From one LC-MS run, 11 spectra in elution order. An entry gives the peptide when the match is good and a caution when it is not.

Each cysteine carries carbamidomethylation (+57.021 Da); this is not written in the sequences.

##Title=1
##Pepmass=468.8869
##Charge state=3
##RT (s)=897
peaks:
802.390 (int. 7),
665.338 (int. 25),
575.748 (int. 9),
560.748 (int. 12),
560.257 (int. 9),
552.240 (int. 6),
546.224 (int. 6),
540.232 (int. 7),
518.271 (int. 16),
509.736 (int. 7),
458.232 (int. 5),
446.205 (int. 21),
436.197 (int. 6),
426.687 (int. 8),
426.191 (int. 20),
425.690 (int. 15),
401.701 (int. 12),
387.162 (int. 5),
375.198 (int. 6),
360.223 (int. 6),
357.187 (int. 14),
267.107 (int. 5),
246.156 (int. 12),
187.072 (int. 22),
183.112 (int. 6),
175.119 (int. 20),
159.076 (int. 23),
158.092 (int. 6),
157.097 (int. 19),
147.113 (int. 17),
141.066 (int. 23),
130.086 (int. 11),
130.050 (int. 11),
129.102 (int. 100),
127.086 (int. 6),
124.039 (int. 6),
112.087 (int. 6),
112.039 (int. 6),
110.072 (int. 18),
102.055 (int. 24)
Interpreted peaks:
665.34	y(6)
102.06	imm E
159.08	a(2)
187.07	b(2)
175.12	y(1)
110.07	imm H
518.27	y(5)
401.70	y(7)^2
560.26	y(10)^2
802.39	y(7)
509.74	y(9)^2
158.09	y(1)-NH3
112.09	imm R-NH3
Proposed peptide: GEVTSEHFNTAGR (prob. 99%)
Modified residues: none
Backbone bonds with an ion: 7 of 12
Protein match: Urea transporter (PHATRDRAFT_20424, B7FZW5)
Measured neutral mass: 1403.639 Da

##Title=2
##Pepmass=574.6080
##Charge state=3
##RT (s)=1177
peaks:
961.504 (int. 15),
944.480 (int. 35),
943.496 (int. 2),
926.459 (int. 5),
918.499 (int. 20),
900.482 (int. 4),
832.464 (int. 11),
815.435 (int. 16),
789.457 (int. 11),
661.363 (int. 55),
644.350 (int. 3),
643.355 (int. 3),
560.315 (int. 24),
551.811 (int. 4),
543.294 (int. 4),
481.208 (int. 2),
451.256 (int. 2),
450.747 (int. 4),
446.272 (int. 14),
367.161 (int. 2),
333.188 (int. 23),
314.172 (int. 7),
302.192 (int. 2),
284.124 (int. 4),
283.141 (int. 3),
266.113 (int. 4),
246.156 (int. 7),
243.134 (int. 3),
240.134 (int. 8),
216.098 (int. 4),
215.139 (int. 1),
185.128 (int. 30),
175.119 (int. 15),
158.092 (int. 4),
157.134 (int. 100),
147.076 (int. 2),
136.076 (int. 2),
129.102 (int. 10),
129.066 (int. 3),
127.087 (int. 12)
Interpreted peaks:
157.13	a(2)
185.13	b(2)
175.12	y(1)
158.09	y(1)-NH3
643.36	b(6)-NH3
367.16	y(6)^2
Proposed peptide: LAQPIHDVDEEGNER (prob. 60%)
Measured neutral mass: 1720.802 Da

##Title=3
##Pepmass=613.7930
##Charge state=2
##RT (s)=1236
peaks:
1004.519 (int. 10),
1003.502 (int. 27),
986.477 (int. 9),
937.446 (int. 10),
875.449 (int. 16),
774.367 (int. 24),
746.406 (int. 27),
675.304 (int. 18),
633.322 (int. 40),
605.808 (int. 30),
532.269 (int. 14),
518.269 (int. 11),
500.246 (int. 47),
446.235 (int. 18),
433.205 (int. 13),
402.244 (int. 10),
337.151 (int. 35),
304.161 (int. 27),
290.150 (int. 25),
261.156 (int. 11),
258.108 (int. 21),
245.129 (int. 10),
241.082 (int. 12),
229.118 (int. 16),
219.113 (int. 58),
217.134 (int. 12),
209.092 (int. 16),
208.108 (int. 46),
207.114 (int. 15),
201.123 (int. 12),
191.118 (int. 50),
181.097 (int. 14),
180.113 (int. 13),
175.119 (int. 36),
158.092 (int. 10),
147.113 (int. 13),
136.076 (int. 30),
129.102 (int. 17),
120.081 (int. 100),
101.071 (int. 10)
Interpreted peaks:
120.08	imm F
219.11	b(2)
191.12	a(2)
136.08	imm Y
290.15	b(3)
774.37	y(7)
675.30	y(6)
446.24	y(4)
129.10	y(1)-H2O
147.11	y(1)
261.16	y(2)
101.07	imm Q
Proposed peptide: FAAYVNDGQNK (prob. 99%)
Modified residues: none
Backbone bonds with an ion: 7 of 10
Protein match: peptidylprolyl isomerase (PTTT1_LOCUS12301, A0A8J9T1S3)
Measured neutral mass: 1225.571 Da

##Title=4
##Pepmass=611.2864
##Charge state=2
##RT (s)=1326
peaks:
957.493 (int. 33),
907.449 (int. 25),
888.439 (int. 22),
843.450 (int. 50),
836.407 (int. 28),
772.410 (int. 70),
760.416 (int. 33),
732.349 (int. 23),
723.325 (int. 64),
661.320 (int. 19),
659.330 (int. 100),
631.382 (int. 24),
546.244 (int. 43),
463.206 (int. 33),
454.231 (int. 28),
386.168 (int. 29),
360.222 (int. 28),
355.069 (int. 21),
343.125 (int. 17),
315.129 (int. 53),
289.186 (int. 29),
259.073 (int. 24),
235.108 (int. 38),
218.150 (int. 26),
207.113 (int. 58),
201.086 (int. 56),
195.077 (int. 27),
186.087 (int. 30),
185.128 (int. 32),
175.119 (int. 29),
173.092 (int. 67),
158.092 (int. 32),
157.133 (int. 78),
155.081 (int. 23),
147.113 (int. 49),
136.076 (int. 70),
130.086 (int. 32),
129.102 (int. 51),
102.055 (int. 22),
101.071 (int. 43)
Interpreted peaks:
659.33	y(5)-CH4SO
772.41	y(6)-CH4SO
173.09	a(2)
723.33	y(5)
201.09	b(2)
315.13	b(3)
843.45	y(7)-CH4SO
546.24	y(4)-CH4SO
101.07	imm Q
957.49	y(8)-CH4SO
463.21	y(3)
158.09	y(1)-NH3
386.17	b(4)
175.12	y(1)
836.41	y(6)
454.23	y(7)^2
907.45	y(7)
102.06	imm E
Proposed peptide: AENALLM(+15.99)CQR (prob. 99%)
Modified residues: oxidation on M7
Backbone bonds with an ion: 6 of 9
Protein match: Ribosomal protein/NADH dehydrogenase domain-containing protein (PHATRDRAFT_44596, B7FUM1)
Measured neutral mass: 1220.558 Da

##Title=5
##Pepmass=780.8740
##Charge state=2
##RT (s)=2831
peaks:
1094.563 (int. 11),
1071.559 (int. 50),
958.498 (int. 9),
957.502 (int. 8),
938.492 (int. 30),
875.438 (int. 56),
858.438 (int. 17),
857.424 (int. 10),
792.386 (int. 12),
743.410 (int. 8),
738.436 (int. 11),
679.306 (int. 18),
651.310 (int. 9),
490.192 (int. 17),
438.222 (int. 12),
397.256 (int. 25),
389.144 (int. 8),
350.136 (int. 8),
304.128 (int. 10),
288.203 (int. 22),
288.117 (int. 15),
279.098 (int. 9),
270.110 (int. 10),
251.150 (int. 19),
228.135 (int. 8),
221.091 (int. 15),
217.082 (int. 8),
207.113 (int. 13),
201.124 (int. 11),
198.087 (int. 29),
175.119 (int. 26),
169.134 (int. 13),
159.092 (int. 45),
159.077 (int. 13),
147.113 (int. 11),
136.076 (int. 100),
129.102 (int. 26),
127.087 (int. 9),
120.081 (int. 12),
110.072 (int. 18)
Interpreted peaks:
136.08	imm Y
875.44	y(8)
1071.56	y(10)
159.09	imm W
175.12	y(1)
490.19	b(4)
438.22	y(8)^2
857.42	y(8)-H2O
389.14	b(3)
Proposed peptide: SDWTPVPGGPTYQR (prob. 90%)
Modified residues: none
Backbone bonds with an ion: 4 of 13
Protein match: Prolyl endopeptidase (PTTT1_LOCUS8870, A0A8J9S1I5)
Measured neutral mass: 1559.733 Da

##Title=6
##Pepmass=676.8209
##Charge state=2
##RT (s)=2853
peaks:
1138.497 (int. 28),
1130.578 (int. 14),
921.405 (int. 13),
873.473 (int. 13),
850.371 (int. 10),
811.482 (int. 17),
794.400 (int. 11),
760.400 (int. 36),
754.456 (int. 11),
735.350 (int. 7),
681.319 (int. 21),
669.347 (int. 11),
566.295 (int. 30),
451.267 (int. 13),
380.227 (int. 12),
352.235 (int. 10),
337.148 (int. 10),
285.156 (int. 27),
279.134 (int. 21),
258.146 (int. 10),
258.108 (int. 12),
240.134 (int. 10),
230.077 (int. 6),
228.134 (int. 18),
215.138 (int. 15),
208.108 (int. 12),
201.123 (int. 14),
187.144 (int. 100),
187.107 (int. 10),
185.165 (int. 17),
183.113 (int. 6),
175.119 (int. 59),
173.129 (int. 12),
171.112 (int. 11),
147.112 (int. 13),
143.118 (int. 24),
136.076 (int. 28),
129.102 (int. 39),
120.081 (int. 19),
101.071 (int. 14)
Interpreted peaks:
187.14	a(2)
175.12	y(1)
566.30	y(4)
136.08	imm Y
1138.50	y(9)
681.32	y(5)
215.14	b(2)
794.40	y(6)
Proposed peptide: TIDNDIDYIDR (prob. 99%)
Modified residues: none
Backbone bonds with an ion: 5 of 10
Measured neutral mass: 1351.627 Da

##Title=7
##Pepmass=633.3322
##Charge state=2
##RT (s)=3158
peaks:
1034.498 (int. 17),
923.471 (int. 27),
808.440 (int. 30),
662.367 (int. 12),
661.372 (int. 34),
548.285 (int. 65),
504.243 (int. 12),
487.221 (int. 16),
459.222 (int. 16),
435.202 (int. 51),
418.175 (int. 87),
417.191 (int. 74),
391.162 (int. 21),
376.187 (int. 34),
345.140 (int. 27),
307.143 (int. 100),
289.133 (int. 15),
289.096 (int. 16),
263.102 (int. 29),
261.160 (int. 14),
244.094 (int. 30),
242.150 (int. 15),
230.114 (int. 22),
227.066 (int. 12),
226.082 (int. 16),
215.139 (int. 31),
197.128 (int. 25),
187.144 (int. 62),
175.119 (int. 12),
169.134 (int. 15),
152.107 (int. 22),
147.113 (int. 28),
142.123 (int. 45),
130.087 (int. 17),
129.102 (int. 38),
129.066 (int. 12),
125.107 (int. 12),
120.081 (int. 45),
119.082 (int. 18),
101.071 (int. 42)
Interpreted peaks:
307.14	y(2)
418.18	y(3)-NH3
417.19	y(3)-H2O
548.29	y(4)
187.14	a(2)
435.20	y(3)
120.08	imm F
101.07	imm Q
129.10	y(1)-H2O
661.37	y(5)
376.19	DFL internal
215.14	b(2)
808.44	y(6)
244.09	QD internal
263.10	DF internal
147.11	y(1)
923.47	y(7)
345.14	TQD internal
197.13	b(2)-H2O
230.11	TQ internal
391.16	QDF internal
130.09	y(1)-NH3
1034.50	y(8)-NH3
289.10	QC internal
289.13	y(2)-H2O
242.15	IQ internal
261.16	FL internal
504.24	QDFL internal
Proposed peptide: LTQDFLIQCK (prob. 99%)
Modified residues: only the fixed ones
Backbone bonds with an ion: 8 of 9
Protein match: Aspartate aminotransferase (PTTT1_LOCUS37466, A0A8J9X9Q8)
Measured neutral mass: 1264.650 Da

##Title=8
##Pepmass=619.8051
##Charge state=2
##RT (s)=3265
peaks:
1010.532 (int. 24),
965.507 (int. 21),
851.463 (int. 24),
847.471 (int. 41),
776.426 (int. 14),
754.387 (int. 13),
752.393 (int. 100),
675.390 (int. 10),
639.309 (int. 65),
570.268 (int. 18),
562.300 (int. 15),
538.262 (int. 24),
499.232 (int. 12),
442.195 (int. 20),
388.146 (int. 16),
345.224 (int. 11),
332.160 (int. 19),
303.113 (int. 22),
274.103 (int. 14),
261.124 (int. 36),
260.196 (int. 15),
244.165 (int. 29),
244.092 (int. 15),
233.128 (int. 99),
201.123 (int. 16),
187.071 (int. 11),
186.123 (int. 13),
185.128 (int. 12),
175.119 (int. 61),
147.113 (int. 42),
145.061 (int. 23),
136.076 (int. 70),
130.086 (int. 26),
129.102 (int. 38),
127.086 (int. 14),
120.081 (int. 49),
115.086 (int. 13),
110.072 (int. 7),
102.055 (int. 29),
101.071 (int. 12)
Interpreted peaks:
752.39	y(6)
639.31	y(5)
175.12	y(1)
120.08	imm F
102.06	imm E
538.26	y(4)
851.46	y(7)
145.06	b(2)
965.51	y(8)
388.15	b(4)
274.10	b(3)
Proposed peptide: SGENVLTSFER (prob. 99%)
Modified residues: none
Backbone bonds with an ion: 7 of 10
Protein match: Uncharacterized protein (PTTT1_LOCUS43158, A0A8J9X5V5)
Measured neutral mass: 1237.596 Da
Further peaks fit a co-eluting peptide: GAPYATICAAIK, charge 2, m/z 618.33; its peaks: y(1) 147.11, y(2) 260.20, y(5) 562.30, y(6) 675.39, y(8) 847.47, y(9) 1010.53

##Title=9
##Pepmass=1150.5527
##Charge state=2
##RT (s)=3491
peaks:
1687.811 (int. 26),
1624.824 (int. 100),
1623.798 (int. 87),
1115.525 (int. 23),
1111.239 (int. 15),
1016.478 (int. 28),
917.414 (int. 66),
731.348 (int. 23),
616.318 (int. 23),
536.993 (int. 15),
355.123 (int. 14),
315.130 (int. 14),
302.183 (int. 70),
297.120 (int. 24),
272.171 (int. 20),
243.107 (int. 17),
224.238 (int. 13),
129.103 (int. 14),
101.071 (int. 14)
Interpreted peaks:
917.41	y(8)
1016.48	y(9)
1687.81	y(15)
297.12	b(3)-NH3
731.35	y(6)
616.32	y(5)
272.17	y(2)
101.07	imm Q
315.13	QEG internal
Proposed peptide: ANQEGIPTQM(+15.99)VVVADDCALPR (prob. 90%)
Modified residues: oxidation on M10
Backbone bonds with an ion: 6 of 20
Protein match: 2-phosphoglycerate dehydratase (PHATRDRAFT_42962, B7FQ57)
Measured neutral mass: 2299.091 Da

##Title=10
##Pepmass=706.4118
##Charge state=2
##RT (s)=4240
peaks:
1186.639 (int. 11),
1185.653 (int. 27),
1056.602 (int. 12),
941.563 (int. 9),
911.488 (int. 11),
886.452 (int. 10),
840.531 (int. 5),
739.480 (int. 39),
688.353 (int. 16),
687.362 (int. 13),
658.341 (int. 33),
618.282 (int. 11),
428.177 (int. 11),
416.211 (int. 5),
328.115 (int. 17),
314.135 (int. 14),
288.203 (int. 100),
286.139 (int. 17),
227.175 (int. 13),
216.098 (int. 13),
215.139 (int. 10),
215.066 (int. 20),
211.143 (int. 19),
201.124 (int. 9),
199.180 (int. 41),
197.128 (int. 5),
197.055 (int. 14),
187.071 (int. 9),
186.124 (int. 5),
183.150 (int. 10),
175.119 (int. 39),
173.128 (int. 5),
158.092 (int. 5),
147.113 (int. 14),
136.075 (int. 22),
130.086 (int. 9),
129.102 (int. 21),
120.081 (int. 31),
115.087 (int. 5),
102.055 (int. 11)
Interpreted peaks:
288.20	y(2)
199.18	a(2)
175.12	y(1)
739.48	y(7)
1185.65	y(11)
227.18	b(2)
1056.60	y(10)
102.06	imm E
197.13	PV internal
158.09	y(1)-NH3
840.53	y(8)
Proposed peptide: LIEDTTPVALAIR (prob. 99%)
Modified residues: none
Backbone bonds with an ion: 6 of 12
Protein match: Uncharacterized protein (PTTT1_LOCUS9809, A0A8J9X449)
Measured neutral mass: 1410.809 Da

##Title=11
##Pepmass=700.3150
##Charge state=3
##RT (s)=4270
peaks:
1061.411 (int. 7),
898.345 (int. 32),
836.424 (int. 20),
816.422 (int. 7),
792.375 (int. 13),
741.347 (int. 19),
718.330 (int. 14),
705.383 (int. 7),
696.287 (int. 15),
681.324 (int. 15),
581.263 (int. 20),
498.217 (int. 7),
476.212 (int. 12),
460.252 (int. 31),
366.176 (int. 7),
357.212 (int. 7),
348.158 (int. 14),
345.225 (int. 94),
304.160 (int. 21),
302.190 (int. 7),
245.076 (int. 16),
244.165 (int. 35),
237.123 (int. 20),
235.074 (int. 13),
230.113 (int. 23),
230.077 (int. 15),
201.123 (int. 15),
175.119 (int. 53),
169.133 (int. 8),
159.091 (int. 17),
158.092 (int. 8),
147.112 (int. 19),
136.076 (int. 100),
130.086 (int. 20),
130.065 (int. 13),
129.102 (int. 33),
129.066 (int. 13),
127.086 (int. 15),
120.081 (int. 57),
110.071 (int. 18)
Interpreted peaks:
136.08	imm Y
120.08	imm F
175.12	y(1)
898.35	y(7)
581.26	y(4)
741.35	b(6)
110.07	imm H
696.29	y(5)
158.09	y(1)-NH3
366.18	DIH internal
1061.41	y(8)
Proposed peptide: FDIHLDPVTYSDDEYNR (prob. 90%)
Modified residues: none
Backbone bonds with an ion: 6 of 16
Protein match: dAMP1 SANT/Myb-like domain-containing protein (PHATRDRAFT_45548, B7FY22)
Measured neutral mass: 2097.923 Da

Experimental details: Sample source (organism): Phaeodactylum tricornutum. Sample details: strain: Pt1 CCMP2561; material: cells; time: 7 days. enzyme=trypsin. Run on Q Exactive HF, fragmented with HCD.